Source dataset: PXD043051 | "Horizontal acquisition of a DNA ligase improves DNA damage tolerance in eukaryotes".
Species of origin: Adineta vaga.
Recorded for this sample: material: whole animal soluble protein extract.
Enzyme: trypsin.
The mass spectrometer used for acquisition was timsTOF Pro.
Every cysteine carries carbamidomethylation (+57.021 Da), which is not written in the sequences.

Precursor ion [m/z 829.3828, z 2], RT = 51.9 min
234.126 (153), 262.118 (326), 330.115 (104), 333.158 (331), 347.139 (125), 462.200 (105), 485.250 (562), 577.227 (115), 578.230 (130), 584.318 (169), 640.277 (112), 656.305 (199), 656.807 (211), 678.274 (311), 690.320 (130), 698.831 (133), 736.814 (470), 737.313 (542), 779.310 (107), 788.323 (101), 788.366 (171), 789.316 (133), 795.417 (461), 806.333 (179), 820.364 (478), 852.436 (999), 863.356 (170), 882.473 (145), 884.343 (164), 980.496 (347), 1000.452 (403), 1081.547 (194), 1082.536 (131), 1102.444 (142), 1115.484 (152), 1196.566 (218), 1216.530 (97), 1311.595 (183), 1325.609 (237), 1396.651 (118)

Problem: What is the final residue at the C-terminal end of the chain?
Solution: R (arginine).

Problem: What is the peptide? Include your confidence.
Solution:
1. NFAEDTQGPNVYFR [0.99]

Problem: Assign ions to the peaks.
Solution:
234.126  a2
262.118  b2
333.158  b3
462.200  b4
485.250  y3
577.227  b5
584.318  y4
678.274  b6
690.320  y12-NH3^2
698.831  y12^2
788.323  b7-H2O
789.316  b7-NH3
795.417  y6
806.333  b7
852.436  y7
863.356  b8
980.496  y8
1081.547  y9
1196.566  y10
1325.609  y11
1396.651  y12

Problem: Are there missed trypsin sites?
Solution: It has none.